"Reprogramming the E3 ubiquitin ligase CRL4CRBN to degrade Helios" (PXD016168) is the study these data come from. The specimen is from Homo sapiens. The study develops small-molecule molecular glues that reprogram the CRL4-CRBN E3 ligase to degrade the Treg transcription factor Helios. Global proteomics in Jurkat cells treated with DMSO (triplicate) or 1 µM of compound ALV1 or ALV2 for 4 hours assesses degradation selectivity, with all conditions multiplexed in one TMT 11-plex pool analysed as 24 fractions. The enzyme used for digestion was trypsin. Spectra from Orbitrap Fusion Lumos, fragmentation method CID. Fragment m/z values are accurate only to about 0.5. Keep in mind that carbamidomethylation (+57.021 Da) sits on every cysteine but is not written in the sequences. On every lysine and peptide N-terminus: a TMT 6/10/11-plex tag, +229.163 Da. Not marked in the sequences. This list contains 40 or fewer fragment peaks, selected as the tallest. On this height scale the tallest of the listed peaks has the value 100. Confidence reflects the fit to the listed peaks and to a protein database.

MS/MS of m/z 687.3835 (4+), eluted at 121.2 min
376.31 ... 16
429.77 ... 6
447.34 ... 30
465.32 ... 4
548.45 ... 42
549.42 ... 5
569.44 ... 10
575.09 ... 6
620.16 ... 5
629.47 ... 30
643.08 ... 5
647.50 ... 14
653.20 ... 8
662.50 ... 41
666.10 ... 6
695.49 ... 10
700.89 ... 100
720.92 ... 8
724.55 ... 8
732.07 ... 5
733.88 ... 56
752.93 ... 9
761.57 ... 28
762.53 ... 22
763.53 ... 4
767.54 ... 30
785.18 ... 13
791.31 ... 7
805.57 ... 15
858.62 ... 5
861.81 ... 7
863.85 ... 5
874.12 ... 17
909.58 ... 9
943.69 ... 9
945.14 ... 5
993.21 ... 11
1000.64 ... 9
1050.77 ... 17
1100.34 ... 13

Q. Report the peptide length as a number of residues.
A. Residues: 21.

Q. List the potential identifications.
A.
  PGTPLYAAHFRPGQYVDVTAK (very strong)

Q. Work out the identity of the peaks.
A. y1 = 376.31 | y2 = 447.34 | y3 = 548.45 | y4 = 647.50 | y5 = 762.53 | y11++ = 732.07 | y12++ = 805.57 | y13++ = 874.12 | y14++ = 909.58 | y15++ = 945.14 | b5 = 695.49 | b6 = 858.62 | b6++ = 429.77 | b7++ = 465.32 | b8 = 1000.64 | b9++ = 569.44 | b10++ = 643.08 | b11++ = 720.92 | b15++ = 943.69 | b16++ = 993.21 | b16+++ = 662.50 | b17++ = 1050.77 | b17+++ = 700.89 | b18++ = 1100.34 | b18+++ = 733.88 | b19+++ = 767.54 | y4-H2O or b15+++ = 629.47 | y3 M+1 = 549.42 | y5 M+1 = 763.53

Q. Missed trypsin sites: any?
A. It has none.